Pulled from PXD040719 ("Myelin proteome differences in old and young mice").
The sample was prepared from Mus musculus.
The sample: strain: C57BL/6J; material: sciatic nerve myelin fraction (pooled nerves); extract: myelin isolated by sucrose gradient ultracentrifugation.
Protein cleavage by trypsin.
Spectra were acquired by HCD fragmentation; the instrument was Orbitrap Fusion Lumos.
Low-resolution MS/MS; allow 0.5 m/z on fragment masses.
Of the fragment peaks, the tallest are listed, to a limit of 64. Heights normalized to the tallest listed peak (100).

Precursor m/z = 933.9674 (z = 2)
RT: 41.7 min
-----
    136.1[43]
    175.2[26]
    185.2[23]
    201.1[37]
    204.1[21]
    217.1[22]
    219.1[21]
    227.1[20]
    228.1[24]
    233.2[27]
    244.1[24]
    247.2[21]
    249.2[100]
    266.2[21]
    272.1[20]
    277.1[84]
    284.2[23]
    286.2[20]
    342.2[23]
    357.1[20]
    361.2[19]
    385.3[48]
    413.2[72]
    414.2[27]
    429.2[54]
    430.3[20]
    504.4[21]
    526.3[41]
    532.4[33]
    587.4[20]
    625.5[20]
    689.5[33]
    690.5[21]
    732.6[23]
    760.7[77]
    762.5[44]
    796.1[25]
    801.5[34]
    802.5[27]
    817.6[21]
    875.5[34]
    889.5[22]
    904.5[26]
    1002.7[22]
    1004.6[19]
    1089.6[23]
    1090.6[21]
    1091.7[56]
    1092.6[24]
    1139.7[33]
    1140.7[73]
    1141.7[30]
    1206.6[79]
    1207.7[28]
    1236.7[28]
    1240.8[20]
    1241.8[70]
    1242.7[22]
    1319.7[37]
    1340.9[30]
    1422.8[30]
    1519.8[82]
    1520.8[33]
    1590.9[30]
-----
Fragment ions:
175.2	y1 +R
385.3	y3 +PL
532.4	y4 +F
762.5	y6 +TE
875.5	y7 +L
1004.6	y8 +E
1091.7	y9 +S
1206.6	y10 +D
1319.7	y11 +L
1422.8	y12 +C
1519.8	y13 +P
760.7	y13^2
1590.9	y14 +A
796.1	y14^2
277.1	b2 +YI
249.2	a2
1092.6	y9 iso1
1207.7	y10 iso1
1520.8	y13 iso1
ID: YIAPCLDSELTEFPLR (prob. 0.99)
Modifications: none; Calculated monoisotopic mass: 1865.9233 Da; Error: -1.7 ppm; Cleavages seen: 12 of 15; From protein: SPARC (Sparc, P07214); Residues: 150-165